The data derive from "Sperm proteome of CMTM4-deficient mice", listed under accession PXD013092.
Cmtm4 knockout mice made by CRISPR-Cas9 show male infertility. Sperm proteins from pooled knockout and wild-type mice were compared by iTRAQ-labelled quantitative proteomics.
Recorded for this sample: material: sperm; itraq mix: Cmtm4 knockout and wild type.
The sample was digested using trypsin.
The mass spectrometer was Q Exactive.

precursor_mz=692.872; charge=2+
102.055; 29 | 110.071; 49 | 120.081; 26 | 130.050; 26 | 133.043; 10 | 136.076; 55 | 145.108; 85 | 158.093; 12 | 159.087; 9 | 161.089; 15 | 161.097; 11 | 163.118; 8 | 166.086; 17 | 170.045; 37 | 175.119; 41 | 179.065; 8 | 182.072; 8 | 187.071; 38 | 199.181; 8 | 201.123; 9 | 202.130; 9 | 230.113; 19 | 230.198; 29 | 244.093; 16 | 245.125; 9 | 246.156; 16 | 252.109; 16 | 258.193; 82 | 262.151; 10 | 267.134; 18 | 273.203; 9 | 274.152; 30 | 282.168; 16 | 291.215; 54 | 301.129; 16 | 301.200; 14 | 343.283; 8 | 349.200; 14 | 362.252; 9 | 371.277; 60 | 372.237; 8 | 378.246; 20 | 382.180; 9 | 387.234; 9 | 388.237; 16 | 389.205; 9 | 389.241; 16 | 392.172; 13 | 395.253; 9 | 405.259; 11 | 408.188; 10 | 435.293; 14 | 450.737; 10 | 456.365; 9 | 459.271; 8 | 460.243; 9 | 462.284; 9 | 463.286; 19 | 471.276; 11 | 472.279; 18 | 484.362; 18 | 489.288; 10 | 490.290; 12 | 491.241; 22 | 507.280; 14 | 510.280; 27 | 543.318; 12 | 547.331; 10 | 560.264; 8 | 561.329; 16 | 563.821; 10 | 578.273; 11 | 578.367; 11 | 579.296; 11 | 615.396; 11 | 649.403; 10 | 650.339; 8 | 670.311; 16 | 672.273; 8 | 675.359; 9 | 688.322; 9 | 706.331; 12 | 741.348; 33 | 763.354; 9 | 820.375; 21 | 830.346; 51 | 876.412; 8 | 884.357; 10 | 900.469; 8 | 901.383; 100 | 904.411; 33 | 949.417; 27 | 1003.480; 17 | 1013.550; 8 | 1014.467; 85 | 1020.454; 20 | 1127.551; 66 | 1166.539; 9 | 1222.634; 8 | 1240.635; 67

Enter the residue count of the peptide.
Number of residues: 11.

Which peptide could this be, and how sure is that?
(itraq4)-LIIAGTSC(cam)YSR
Confidence in the match: 0.99

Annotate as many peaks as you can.
y1 at 175.119 | y2 at 262.151 | y5 at 672.273 | y7 at 830.346 | y8 at 901.383 | y9 at 1014.467 | y10 at 1127.551 | b1 at 258.193 | b2 at 371.277 | b3 at 484.362 | y1-NH3 at 158.093 | y2-NH3 at 245.125 | y3-NH3 at 408.188 | y8-NH3 at 884.357 | a1 at 230.198 | a2 at 343.283 | a3 at 456.365 | internal-AGT at 230.113 | Imm-C(cam) at 133.043 | Imm-Y at 136.076 | intact tag at 145.108